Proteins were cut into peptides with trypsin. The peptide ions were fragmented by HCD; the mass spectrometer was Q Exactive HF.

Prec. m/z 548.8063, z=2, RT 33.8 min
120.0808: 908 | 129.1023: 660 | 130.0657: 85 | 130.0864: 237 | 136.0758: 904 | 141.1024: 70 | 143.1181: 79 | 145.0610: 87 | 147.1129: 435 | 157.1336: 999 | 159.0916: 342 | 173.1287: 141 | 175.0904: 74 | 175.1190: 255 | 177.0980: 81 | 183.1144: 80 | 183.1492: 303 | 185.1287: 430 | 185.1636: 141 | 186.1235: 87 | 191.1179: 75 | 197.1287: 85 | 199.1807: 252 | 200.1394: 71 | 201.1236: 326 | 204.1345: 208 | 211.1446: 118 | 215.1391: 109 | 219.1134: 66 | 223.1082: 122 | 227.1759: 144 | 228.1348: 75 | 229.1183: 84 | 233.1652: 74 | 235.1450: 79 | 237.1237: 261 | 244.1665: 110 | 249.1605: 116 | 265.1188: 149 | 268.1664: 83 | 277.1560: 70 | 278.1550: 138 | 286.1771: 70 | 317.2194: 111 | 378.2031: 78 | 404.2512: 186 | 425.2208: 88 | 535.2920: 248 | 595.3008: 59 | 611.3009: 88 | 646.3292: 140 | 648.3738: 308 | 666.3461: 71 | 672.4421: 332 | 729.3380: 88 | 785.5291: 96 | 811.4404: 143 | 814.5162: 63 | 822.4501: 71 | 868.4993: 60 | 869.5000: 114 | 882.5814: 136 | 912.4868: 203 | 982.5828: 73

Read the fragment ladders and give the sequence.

Precursor: m/z 548.8063; charge: 2+; neutral mass: 1095.598 Da.

Start at 19.018 (water plus a proton) and follow the y series from the C-terminus:
y1 147.1129: +128.0951 = K
y2 204.1345: +57.0216 = G
y3 317.2194: +113.0849 = L/I
y4 404.2512: +87.0318 = S
y5 535.2920: +131.0408 = M
y6 648.3738: +113.0818 = L/I
y7 811.4404: +163.0666 = Y
y8 912.4868: +101.0464 = T
Spacing between the final y ion and MH+: 184.12 = a gap that could be A + L/I

b series, reading in from the N-terminus, initial value a proton (1.007):
b2 185.1287: +184.1214 = a gap that could be A + L/I
b3 286.1771: +101.0484 = T

From these steps alone: [184.1214 Da]TYLMSLGK. Each L may be isoleucine.

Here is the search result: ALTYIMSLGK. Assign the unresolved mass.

Gap 184.1214 -> AL (184.121)
Total: 1095.600 Da calculated, 1095.598 Da from the precursor.

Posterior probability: 99%
Explained peaks:
y1-H2O: 129.1023
y1-NH3: 130.0864
immonium Y: 136.0758
y1: 147.1129
a2: 157.1336
b2: 185.1287
y2-H2O: 186.1235
y2: 204.1345
b3-H2O: 268.1664
b3: 286.1771
y3: 317.2194
int. LTY: 378.2031
y4: 404.2512
y5: 535.2920
y6: 648.3738
y7: 811.4404
y8: 912.4868